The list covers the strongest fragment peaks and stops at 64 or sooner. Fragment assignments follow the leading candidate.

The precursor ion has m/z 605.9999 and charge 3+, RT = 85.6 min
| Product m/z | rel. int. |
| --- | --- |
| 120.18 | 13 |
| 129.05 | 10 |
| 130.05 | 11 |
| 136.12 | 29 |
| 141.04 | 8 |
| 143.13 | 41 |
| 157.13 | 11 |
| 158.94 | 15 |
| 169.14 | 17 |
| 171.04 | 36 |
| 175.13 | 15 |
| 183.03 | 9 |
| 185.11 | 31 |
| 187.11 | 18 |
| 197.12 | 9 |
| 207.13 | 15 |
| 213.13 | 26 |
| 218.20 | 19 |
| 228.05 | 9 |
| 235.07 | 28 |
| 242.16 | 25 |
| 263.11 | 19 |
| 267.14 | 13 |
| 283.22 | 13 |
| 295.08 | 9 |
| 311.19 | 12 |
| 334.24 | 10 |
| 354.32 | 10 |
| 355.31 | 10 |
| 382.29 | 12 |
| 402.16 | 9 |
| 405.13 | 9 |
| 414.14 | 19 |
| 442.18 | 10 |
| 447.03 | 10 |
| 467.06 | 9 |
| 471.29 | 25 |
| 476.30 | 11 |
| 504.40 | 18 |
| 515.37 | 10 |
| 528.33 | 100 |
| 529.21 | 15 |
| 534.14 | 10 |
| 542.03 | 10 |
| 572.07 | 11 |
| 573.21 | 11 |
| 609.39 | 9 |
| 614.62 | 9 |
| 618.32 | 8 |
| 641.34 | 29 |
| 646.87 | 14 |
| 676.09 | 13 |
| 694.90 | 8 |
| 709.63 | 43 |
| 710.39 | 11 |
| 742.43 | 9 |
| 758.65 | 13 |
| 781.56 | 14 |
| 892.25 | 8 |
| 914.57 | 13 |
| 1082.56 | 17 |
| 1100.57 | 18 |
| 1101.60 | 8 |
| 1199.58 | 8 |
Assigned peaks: y2+ 218.20, y4+ 414.14, y5+ 471.29, y6+ 528.33, y7+ 641.34, y8+ 742.43, y10+ 914.57, y12+ 1100.57, y13+ 1199.58, b2+ 171.04, b3+ 242.16, b4+ 405.13, b5+ 504.40, y1-NH3+ 130.05, y12-H2O+ 1082.56, a2+ 143.13, a5+ 476.30, immonium Y 136.12, y6+ isotope 529.21, y12+ isotope 1101.60
ID: GLAYVLVGEDGTLGGPVAK
Match confidence: secure, 99%
PTMs: none; Intensity explained: 44%; Bonds covered: 13 of 18; Source protein: Aspartate--tRNA(Asp/Asn) ligase (aspS, A0QWN3); Residues: 341-359; Protein's organism: Mycolicibacterium smegmatis; Neutral mass: 1814.978 Da

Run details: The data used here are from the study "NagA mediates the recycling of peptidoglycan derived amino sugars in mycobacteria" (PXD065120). organism=Mycolicibacterium smegmatis. Sample details: material: whole cells; medium: Middlebrook 7H9; time: mid-exponential phase (OD600 0.8); genotype: wild type. Digest: trypsin. Instrument of acquisition: Orbitrap Fusion. Expect fragment mass errors of up to 0.5 m/z.